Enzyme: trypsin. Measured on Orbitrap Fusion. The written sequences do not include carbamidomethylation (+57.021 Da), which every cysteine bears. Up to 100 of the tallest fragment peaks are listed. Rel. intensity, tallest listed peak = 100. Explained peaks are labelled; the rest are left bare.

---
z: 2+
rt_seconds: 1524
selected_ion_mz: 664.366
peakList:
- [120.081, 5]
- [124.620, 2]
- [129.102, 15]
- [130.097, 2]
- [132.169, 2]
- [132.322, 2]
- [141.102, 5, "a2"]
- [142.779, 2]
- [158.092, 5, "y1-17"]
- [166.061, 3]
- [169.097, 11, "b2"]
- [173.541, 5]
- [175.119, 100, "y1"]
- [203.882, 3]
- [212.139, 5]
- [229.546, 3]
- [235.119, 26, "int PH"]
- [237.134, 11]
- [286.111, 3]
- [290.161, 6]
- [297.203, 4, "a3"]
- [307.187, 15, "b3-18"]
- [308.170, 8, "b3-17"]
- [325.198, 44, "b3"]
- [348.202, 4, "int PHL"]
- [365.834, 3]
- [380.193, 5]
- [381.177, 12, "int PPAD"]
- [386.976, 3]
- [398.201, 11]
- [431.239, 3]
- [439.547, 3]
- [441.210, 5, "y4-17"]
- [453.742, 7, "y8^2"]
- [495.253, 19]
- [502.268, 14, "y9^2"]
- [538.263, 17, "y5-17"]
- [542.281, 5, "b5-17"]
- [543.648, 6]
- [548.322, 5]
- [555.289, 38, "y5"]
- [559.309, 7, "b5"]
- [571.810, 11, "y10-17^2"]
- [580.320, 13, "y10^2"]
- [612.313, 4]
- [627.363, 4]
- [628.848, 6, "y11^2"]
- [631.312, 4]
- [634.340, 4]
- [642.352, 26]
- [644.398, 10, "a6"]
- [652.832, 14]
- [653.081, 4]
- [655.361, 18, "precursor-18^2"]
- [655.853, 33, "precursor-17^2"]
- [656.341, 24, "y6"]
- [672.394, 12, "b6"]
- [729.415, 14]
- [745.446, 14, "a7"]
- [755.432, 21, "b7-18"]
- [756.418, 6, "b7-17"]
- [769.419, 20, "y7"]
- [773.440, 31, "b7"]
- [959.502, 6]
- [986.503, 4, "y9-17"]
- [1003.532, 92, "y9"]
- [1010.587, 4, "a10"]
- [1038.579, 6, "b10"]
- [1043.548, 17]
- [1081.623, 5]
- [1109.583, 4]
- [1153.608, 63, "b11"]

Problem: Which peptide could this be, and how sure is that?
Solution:
* APRPHLTPPADR [confident]

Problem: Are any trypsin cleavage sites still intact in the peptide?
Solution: It has none.

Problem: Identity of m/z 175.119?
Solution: m/z 175.119 is identified as y1, representing the last residue (R), charge 1+.

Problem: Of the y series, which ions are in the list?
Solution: y1, y5, y6, y7, y8, y9, y10 and y11.